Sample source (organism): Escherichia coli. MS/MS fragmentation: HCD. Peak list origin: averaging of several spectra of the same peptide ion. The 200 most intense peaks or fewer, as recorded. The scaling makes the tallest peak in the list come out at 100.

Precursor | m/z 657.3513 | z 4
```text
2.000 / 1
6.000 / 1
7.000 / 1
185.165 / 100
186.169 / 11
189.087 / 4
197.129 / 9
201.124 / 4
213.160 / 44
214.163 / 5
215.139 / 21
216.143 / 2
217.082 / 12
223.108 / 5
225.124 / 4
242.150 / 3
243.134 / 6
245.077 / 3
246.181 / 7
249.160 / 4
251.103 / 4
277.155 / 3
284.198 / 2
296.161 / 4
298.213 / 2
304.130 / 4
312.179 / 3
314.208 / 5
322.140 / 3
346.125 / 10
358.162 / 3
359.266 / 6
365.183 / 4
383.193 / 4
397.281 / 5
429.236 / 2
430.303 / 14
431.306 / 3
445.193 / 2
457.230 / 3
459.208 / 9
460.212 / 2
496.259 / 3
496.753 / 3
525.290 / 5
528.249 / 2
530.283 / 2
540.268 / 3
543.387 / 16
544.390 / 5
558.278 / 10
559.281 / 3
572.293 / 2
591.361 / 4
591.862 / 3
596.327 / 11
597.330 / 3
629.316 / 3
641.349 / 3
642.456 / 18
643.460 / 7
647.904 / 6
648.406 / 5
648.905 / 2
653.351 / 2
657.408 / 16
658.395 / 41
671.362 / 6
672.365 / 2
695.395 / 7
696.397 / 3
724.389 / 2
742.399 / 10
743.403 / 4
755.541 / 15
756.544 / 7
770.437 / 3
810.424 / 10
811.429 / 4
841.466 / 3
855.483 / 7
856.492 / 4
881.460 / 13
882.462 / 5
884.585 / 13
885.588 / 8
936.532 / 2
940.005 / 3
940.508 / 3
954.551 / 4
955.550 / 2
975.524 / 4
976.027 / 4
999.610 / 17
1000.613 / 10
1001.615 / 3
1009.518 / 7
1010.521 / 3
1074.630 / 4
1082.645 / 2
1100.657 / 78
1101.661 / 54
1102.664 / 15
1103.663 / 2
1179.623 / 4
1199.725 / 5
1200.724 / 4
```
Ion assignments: 312.179 y2 +HR, 525.290 y4 +NV, 596.327 y5 +A, 695.395 y6 +V, 810.424 y7 +D, 881.460 y8 +A, 1009.518 y9 +Q, 1179.623 y11 +GI, 940.005 y17²⁺, 975.524 y18²⁺ +A, 243.134 b2 +EI, 724.389 b13²⁺, 496.259 y9-H2O²⁺, 496.753 y9-NH3²⁺, 225.124 b2-H2O, 296.161 b3-H2O, 383.193 b4-H2O, 215.139 a2, 216.143 a2+i, 597.330 y5+i, 696.397 y6+i, 811.429 y7+i, 882.462 y8+i, 940.508 y17²⁺+i, 976.027 y18²⁺+i, 1010.521 y9+i
Proposed sequence: EIASYLASELKELGIQADVANVHR [0.90]
Mods: none | Elemental formula: C115H188N32O38 | Explained intensity: 16% | Bonds covered: 11 of 23 | Protein match: Protoporphyrinogen IX dehydrogenase [quinone] (hemG, P0ACB4) | Residues: 16-39 | Protein's organism: Escherichia coli